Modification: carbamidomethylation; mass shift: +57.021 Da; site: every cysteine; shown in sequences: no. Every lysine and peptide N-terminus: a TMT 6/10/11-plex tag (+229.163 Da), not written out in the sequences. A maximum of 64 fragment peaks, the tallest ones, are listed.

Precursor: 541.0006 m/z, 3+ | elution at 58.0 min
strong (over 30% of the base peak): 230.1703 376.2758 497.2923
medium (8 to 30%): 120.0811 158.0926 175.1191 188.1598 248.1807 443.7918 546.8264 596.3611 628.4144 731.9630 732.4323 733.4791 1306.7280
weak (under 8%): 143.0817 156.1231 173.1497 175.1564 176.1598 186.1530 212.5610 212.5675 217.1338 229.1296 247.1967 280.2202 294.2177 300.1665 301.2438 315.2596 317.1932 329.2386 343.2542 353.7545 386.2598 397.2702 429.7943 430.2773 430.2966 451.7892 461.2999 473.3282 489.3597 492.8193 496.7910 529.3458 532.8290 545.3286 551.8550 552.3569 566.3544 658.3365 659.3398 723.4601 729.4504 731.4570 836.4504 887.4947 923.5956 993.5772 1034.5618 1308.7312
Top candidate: KFSGDVVLAAR [99%]
PTMs: only the fixed ones; Calculated monoisotopic mass: 1619.9765 Da; Share of listed intensity explained: 54%; Bond coverage: 7 of 10; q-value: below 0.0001; From protein: Carbonyl reductase [NADPH] 1 (Cbr1, P48758); Precursor neutral mass: 1619.980 Da; Order not shown by the fragments: S3-D5
Marked peaks: F immonium = 120.0811; y1-17 = 158.0926; y1 = 175.1191; y2-17 = 229.1296; intact tag = 230.1703; b1^2+ = 294.2177; y3-17 = 300.1665; y3 = 317.1932; y4 = 430.2773; b5^2+ = 497.2923; y5 = 529.3458; b6^2+ = 546.8264; b7^2+ = 596.3611; y6 = 628.4144; y9 = 887.4947; b5 = 993.5772; y10 = 1034.5618

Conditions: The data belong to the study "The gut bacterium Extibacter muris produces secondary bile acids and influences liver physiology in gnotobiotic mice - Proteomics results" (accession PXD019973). The sample was taken from Mus musculus. Sample details: material: liver. The protease here was trypsin. Instrument of acquisition: Q Exactive HF.